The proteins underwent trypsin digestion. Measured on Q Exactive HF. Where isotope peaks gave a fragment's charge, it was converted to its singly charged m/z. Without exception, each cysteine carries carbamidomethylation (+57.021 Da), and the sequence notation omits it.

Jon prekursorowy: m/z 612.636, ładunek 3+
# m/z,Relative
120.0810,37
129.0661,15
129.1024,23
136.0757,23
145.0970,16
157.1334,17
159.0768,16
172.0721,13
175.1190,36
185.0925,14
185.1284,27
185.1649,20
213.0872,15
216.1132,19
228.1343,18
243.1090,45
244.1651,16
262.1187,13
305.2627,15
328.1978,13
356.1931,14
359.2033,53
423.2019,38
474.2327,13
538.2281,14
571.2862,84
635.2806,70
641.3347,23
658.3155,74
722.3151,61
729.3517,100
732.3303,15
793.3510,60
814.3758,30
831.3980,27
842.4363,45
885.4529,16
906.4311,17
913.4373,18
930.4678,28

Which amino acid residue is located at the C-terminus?
The residue is arginine (R).

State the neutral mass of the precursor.
The value is 1834.886 Da, the product of (m/z − 1.00728) and 3.

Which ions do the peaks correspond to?
120.0810 is F immonium | 129.0661 is b2+ | 157.1334 is int(IA-CO) | 159.0768 is int(AS) | 172.0721 is int(GN) | 175.1190 is y1+ | 185.0925 is int(SP) | 185.1284 is int(IA) | 213.0872 is int(PD) | 228.1343 is int(NL) | 243.1090 is b3+ | 262.1187 is int(NF) | 328.1978 is a4+ | 356.1931 is b4+ | 359.2033 is y3-CH4SO+ | 423.2019 is y3+ | 474.2327 is y4-CH4SO+ | 538.2281 is y4+ | 571.2862 is y5-CH4SO+ | 635.2806 is y5+ | 658.3155 is y6-CH4SO+ | 722.3151 is y6+ | 729.3517 is y7-CH4SO+ | 732.3303 is b7+ | 793.3510 is y7+ | 814.3758 is b8-NH3+ | 831.3980 is b8+ | 842.4363 is y8-CH4SO+ | 906.4311 is y8+ | 913.4373 is b9-NH3+ | 930.4678 is b9+

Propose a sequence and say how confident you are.
AGNLNFDVVIASPDTM[Oxidation]R - 0.99